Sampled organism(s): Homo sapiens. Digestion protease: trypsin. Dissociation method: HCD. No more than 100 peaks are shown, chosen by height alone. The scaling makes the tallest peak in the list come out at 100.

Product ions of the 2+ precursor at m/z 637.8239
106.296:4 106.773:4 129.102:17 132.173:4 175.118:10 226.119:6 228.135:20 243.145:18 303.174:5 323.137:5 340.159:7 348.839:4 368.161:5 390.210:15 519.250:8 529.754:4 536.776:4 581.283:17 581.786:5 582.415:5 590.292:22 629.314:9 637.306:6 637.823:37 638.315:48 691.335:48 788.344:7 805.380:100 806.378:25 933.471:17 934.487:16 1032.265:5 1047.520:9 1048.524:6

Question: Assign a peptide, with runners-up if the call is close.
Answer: INNKNTAESQR (99%)

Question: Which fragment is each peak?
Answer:
y1	175.118
b2	228.135
int. NK	243.145
y2	303.174
y3	390.210
y4	519.250
y10++	581.283
y10++ isotope	581.786
y5	590.292
precursor-NH3++	629.314
precursor++	637.823
y6	691.335
y7-NH3	788.344
y7	805.380
y7 isotope	806.378
y8	933.471
y9	1047.520
y9 isotope	1048.524

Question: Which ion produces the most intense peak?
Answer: The m/z 805.380 peak is y7, meaning the last 7 residues (NTAESQR), charge 1+.

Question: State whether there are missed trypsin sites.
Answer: The peptide has 1, after K4.